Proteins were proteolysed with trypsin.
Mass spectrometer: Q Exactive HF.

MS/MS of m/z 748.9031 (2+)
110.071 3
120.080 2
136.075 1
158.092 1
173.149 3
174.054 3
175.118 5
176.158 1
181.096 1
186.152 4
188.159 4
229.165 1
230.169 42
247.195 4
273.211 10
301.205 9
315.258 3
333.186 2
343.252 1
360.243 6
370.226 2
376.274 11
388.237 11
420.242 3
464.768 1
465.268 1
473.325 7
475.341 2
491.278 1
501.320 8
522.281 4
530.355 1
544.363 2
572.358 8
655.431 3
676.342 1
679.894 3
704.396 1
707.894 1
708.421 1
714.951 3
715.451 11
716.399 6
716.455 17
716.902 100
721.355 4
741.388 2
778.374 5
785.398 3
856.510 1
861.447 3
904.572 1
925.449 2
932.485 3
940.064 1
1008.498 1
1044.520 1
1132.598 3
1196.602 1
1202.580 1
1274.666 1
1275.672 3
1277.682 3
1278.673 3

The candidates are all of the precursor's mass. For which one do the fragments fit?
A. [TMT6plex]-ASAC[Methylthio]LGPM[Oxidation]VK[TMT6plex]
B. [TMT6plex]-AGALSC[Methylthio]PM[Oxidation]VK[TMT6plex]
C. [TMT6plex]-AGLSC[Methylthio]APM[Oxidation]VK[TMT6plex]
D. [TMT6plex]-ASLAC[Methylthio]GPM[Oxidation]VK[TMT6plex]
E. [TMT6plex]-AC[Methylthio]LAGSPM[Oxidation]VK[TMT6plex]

Which one? D, [TMT6plex]-ASLAC[Methylthio]GPM[Oxidation]VK[TMT6plex].

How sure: secure
Annotation:
376.274 y1+
475.341 y2+
925.449 y6+
1196.602 y9+
301.205 b1+
388.237 b2+
501.320 b3+
572.358 b4+
721.355 b5+
778.374 b6+
655.431 y4-CH4SO+
861.447 y6-CH4SO+
932.485 y7-CH4SO+
1132.598 y9-CH4SO+
370.226 b2-H2O+
273.211 a1+
360.243 a2+
473.325 a3+
544.363 a4+
716.902 prec-CH4SO++
230.169 intact tag